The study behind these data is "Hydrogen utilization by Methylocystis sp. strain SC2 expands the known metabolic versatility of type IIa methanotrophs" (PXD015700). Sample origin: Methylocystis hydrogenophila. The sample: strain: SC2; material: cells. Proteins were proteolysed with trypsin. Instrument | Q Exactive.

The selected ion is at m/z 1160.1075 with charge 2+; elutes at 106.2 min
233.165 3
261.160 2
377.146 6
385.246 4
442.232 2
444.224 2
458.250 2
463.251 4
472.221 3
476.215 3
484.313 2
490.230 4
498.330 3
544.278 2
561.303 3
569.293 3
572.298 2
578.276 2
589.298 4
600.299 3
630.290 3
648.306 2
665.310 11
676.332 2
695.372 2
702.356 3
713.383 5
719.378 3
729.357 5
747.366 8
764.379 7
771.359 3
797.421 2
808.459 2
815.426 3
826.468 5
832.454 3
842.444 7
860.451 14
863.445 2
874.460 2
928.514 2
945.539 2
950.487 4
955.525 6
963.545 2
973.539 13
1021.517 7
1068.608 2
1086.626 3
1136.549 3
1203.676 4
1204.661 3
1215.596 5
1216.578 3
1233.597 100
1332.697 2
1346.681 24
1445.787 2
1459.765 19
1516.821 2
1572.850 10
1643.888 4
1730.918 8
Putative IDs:
  LFGGDVSALLIPDASVVSDQTSK [confident]
Molecular formula: C102H167N25O36
Calculated monoisotopic mass: 2318.2006 Da
Matched intensity: 81%
Bond coverage: 16 of 22
Precursor neutral mass: 2318.200 Da
Stretches of unproven order: L1-F2, G3-D5, Q20-K23
Fragment matches: {"y(12)": 1233.60, "y(13)": 1346.68, "y(14)": 1459.77, "b(9)": 860.45, "b(10)": 973.54, "y(6)": 665.31, "y(15)": 1572.85, "b(8)": 747.37, "y(17)": 1730.92, "b(9)-H2O": 842.44, "y(7)": 764.38, "y(10)": 1021.52, "FGGD internal": 377.15, "b(10)-H2O": 955.53, "y(12)-H2O": 1215.60, "b(8)-H2O": 729.36, "y(16)": 1643.89, "SALL internal": 385.25, "b(5)": 490.23, "y(9)": 950.49, "b(6)": 589.30, "y(4)": 463.25, "y(12)-NH3": 1216.58, "b(11)": 1086.63, "b(5)-H2O": 472.22, "y(11)": 1136.55, "a(9)": 832.45, "a(2)": 233.17, "a(6)": 561.30, "PDASVV internal": 569.29, "y(5)": 578.28, "b(11)-H2O": 1068.61, "b(2)": 261.16, "y(8)": 863.45, "a(10)": 945.54, "b(7)": 676.33}